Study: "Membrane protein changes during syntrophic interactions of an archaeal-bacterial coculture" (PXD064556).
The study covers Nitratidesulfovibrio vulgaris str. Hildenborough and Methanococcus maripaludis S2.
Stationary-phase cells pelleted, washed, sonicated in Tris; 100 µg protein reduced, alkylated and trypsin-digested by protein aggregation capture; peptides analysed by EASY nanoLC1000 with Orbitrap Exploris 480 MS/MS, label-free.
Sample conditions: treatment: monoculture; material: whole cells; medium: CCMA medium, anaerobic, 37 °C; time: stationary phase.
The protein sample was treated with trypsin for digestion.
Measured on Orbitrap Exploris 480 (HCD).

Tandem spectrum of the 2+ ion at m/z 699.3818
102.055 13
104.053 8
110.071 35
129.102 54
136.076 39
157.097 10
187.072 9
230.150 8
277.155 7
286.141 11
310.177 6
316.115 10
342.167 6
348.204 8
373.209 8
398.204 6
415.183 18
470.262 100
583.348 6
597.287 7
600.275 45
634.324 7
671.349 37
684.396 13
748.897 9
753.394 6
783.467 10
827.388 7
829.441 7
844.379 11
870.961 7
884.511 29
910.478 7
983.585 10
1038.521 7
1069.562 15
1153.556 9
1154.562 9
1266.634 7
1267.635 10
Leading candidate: VGEEVTVTIPPEK
Match confidence: near certain
Modified residues: none; Elemental formula: C62H104N14O22; Theoretical neutral mass: 1396.7450 Da; Intensity explained: 49%; Bond coverage: 9 of 12; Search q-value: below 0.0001; Stretches of unproven order: V1-G2, P11-K13
Labelled peaks: 470.26 (y4), 129.10 (a2), 884.51 (y8), 415.18 (b4), 102.06 (E immonium), 684.40 (y6), 286.14 (b3), 983.59 (y9), 783.47 (y7), 316.12 (GEE internal), 157.10 (b2), 187.07 (GE internal), 373.21 (y3), 597.29 (b6-H2O), 583.35 (y5)